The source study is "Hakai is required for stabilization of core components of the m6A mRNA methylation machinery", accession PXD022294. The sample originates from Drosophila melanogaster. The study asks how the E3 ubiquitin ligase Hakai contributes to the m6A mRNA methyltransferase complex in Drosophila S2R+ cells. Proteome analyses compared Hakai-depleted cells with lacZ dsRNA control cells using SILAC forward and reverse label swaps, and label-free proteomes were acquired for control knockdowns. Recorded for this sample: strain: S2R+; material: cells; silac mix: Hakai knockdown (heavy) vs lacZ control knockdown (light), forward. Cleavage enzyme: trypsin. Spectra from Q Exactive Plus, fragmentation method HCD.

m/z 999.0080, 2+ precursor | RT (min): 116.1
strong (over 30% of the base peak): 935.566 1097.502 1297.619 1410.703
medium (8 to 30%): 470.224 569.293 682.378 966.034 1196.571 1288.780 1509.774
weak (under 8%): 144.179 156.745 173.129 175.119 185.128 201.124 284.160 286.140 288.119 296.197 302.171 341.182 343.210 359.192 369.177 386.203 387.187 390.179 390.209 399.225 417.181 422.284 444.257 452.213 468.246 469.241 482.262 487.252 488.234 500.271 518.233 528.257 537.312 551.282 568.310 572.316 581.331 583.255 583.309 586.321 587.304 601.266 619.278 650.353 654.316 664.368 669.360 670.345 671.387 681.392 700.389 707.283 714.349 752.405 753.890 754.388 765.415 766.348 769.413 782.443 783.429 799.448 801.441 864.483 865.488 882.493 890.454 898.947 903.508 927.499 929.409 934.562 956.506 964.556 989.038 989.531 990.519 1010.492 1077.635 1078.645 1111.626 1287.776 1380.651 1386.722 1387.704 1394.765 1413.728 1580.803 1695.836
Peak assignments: y1 175.119, y3 390.209, y5 619.278, y6 766.348, y7 929.409, y9 1097.502, y10 1196.571, y11 1297.619, y12 1410.703, y13 1509.774, y14 1580.803, y15 1695.836, y16++ 898.947, b2 201.124, b3 302.171, b5 488.234, b6 587.304, b7 700.389, b8 801.441, y5-H2O 601.266, b3-H2O 284.160, b5-H2O 470.224, b6-H2O 569.293, b7-H2O 682.378, b8-H2O 783.429, b9-H2O 882.493, a2 173.129, N(deam)AV internal 286.140, TN(deam)A internal 288.119, VTN(deam)A internal 387.187, N(deam)AVI internal 399.225
Possible peptides:
1) TVTN(deam)AVITVPAYFNDSQR - 99%
Chemical formula: C88H137N23O30
Precursor mass error: +5.6 ppm
Protein's organism: Drosophila melanogaster
Measured neutral mass: 1996.001 Da